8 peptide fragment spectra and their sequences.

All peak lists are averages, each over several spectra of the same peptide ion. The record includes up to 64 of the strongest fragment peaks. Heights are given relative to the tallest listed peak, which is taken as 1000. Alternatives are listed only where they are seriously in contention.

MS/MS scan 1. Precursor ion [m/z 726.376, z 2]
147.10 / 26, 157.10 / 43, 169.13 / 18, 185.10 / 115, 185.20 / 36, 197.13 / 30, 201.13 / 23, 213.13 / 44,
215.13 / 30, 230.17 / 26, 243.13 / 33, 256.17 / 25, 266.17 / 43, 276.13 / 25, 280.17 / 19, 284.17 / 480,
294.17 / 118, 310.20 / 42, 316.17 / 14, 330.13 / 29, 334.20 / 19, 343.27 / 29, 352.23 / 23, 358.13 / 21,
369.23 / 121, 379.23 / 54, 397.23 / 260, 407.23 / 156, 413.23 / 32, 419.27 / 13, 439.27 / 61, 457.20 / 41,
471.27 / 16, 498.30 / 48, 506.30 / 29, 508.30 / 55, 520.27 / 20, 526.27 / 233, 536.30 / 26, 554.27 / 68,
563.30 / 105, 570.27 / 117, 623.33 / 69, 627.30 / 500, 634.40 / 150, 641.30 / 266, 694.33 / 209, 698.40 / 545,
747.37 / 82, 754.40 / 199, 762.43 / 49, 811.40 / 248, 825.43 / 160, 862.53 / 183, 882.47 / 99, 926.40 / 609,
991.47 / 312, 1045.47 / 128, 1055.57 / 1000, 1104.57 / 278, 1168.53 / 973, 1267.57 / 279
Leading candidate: SPVLEDIAGYLM[+15.9949]K, probability 99%
Ion assignments:
ion	m/z
y1	147.10
a2	157.10
b2	185.10
a3	256.17
b3-H2O	266.17
y2-H2O	276.13
b3	284.17
y2	294.17
a4	369.23
b4-H2O	379.23
b4	397.23
y3	407.23
a5	498.30
b5-H2O	508.30
b5	526.27
y4	570.27
b6-H2O	623.33
y5	627.30
y11²⁺	634.40
b6	641.30
y6	698.40
b7	754.40
y7	811.40
b8	825.43
b9	882.47
y8	926.40
b10	1045.47
y9	1055.57
y10	1168.53
y11	1267.57

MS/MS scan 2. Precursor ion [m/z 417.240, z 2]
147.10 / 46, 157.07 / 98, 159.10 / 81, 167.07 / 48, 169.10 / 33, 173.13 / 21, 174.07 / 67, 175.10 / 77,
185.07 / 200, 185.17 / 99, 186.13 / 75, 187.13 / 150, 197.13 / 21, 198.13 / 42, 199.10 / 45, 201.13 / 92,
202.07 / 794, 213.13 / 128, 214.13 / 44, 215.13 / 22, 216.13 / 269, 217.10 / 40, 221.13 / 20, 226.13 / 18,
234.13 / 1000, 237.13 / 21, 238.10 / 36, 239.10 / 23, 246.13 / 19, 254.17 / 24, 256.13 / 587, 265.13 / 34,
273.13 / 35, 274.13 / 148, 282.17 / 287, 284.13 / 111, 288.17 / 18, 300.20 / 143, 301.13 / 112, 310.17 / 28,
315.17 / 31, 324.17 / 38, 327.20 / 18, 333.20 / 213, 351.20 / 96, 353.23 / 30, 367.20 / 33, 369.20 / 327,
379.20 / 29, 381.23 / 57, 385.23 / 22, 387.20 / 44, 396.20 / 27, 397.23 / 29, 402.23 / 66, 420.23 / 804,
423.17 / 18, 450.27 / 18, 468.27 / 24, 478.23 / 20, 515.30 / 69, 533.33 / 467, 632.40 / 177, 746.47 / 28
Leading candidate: SNVISVSK, probability 99%
Ion assignments:
ion	m/z
y1	147.10
a2	174.07
b2-NH3	185.07
b2	202.07
y2-H2O	216.13
y2	234.13
a3	273.13
b3-NH3	284.13
b3	301.13
y3-H2O	315.17
y3	333.20
b4-H2O	396.20
b4-NH3	397.23
y4-H2O	402.23
y4	420.23
y5-H2O	515.30
y5	533.33
y6	632.40
y7	746.47

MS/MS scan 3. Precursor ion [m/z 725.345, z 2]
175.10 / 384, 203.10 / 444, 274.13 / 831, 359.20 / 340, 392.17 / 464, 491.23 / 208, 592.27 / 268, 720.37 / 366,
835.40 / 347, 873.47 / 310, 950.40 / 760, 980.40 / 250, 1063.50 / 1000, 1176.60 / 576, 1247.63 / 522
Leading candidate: MAAILDDQTVC[+57.0215]GR, probability 99%
Ion assignments:
ion	m/z
y1 or a2	175.10
b2	203.10
b3	274.13
a4	359.20
y3	392.17
y4	491.23
y5	592.27
y6	720.37
y7	835.40
y8	950.40
y9	1063.50
y10	1176.60
y11	1247.63

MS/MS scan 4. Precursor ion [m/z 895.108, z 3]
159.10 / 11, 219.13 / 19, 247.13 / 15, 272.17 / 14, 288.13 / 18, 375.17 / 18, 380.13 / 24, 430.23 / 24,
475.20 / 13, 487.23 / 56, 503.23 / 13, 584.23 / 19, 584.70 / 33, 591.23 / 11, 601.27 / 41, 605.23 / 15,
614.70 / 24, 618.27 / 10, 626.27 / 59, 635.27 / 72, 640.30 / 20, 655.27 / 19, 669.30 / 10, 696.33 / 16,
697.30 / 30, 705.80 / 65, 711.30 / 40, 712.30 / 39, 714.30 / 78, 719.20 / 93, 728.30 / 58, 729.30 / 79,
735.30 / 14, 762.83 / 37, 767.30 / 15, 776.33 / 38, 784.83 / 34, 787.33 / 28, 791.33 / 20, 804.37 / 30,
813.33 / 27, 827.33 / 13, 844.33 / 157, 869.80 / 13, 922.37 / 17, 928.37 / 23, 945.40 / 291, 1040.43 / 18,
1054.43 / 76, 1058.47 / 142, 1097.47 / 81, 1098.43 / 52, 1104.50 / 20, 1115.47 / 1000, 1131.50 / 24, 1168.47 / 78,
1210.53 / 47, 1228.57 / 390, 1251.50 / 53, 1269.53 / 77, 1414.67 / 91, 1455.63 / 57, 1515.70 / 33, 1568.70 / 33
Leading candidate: FVQQHM[+15.9949]GPLNTWIGLTDQNGPWK, probability 99%
Ion assignments:
ion	m/z
b2	247.13
b3	375.17
y3	430.23
y4	487.23
b4	503.23
b10²⁺	584.70
y5	601.27
y11²⁺	614.70
b11-H2O²⁺	626.27
b11²⁺	635.27
b5	640.30
y6-H2O	711.30
b12-H2O²⁺	719.20
b12²⁺	728.30
y6	729.30
b13²⁺	784.83
b6	787.33
b14-H2O²⁺	804.37
y7 or b7	844.33
y8-NH3	928.37
y8	945.40
b9	1054.43
y9	1058.47
y10-H2O	1097.47
y10	1115.47
b10	1168.47
y11	1228.57
b11-H2O	1251.50
b11	1269.53
y12	1414.67
b12	1455.63
y13	1515.70
b13	1568.70

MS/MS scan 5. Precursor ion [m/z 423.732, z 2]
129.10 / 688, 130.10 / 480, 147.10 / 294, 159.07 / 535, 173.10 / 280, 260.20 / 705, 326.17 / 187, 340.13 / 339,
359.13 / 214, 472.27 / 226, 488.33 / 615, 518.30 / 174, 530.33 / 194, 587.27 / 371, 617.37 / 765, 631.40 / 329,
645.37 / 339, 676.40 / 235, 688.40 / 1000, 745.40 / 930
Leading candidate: TGAELDIK, probability 99%
Ion assignments:
ion	m/z
y1-H2O	129.10
y1	147.10
b2	159.07
y2	260.20
b4	359.13
b5	472.27
y4	488.33
b6	587.27
y5	617.37
y6	688.40
y7	745.40

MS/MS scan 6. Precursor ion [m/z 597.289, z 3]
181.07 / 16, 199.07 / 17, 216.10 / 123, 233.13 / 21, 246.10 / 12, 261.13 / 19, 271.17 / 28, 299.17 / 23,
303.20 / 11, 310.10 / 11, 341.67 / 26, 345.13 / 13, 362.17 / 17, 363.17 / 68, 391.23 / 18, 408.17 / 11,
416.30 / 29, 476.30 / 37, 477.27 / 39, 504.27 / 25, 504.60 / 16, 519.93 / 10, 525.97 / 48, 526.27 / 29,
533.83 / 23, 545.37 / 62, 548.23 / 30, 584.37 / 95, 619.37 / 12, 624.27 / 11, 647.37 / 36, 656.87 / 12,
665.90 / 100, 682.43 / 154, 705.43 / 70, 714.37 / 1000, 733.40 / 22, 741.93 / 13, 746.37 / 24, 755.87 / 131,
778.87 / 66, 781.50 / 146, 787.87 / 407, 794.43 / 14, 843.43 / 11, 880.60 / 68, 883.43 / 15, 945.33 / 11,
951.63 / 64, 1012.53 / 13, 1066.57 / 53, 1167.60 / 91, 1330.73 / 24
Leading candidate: SQM[+15.9949]PYTDAVVHEIQR, probability 99%
Ion assignments:
ion	m/z
b2	216.10
y2	303.20
y5²⁺	341.67
b3	363.17
y3	416.30
y8²⁺	476.30
y9²⁺	533.83
y4	545.37
y10²⁺	584.37
y11²⁺	665.90
y5	682.43
y12-H2O²⁺	705.43
y12²⁺	714.37
y13-H2O²⁺	778.87
y6	781.50
y13²⁺	787.87
y7	880.60
y8	951.63
y9	1066.57
y10	1167.60
y11	1330.73

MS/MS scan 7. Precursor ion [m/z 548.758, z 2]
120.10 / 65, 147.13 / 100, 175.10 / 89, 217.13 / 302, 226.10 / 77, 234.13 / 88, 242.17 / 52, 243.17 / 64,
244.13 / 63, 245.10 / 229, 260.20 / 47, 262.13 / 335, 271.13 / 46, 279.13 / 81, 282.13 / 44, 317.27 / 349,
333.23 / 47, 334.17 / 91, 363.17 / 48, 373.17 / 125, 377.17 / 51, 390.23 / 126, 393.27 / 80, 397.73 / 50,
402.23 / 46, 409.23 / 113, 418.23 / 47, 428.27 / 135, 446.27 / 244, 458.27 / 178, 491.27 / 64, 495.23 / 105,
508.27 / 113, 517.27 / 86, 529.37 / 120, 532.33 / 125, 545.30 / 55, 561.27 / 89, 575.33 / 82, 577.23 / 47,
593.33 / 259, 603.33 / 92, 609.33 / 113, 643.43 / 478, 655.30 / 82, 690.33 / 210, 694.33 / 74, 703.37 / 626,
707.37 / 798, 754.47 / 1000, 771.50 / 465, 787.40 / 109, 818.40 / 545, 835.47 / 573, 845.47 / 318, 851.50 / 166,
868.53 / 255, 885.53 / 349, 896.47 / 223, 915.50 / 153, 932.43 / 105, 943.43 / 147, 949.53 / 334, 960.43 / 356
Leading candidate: FNQNM[+15.9949]EGLK, probability 99%
Ion assignments:
ion	m/z
y1	147.13
a2	234.13
y2-H2O	242.17
y2-NH3	243.17
b2-NH3	245.10
y2	260.20
b2	262.13
y3	317.27
b3-NH3	373.17
b3	390.23
y7²⁺	418.23
y4-H2O	428.27
y4	446.27
y5-H2O	575.33
y5	593.33
y6-NH3	690.33
y6	707.37
y7-NH3	818.40
y7	835.47
b8-H2O or y8-NH3	932.43
y8	949.53

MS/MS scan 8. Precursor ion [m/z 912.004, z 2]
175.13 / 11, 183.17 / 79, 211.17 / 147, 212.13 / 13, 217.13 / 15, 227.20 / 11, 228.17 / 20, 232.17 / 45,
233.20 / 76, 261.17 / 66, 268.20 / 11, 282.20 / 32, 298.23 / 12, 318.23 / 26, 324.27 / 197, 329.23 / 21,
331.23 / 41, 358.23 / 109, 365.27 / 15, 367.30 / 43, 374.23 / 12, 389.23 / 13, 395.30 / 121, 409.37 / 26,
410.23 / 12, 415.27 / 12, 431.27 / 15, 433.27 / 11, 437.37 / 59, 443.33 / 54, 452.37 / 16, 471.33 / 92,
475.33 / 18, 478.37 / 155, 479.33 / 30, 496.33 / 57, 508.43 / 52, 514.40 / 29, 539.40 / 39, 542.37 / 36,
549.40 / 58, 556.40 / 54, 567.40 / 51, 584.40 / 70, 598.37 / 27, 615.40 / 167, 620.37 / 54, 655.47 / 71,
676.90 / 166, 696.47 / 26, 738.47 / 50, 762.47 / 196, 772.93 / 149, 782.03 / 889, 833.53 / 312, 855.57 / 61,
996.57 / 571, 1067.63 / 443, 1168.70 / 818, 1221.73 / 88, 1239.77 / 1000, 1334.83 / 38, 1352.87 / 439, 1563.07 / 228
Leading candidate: LFPLLATAYAFHFVGR, probability 99%
Ion assignments:
ion	m/z
y1	175.13
y2	232.17
a2	233.20
b2	261.17
y3	331.23
b3	358.23
a4	443.33
b4	471.33
y4	478.37
y4+i	479.33
a5	556.40
b5-NH3	567.40
b5	584.40
y5-NH3	598.37
y5	615.40
y11²⁺	620.37
b6	655.47
y12²⁺	676.90
b7-H2O	738.47
y6	762.47
y14-H2O²⁺	772.93
y14²⁺	782.03
y7	833.53
y15²⁺	855.57
y8	996.57
y9	1067.63
y10	1168.70
y11-H2O	1221.73
y11	1239.77
y12-H2O	1334.83
y12	1352.87
y14	1563.07

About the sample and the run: Species: Rattus norvegicus. The spectra were recorded with CID fragmentation. The fragment scans are low resolution (about ±0.5 m/z).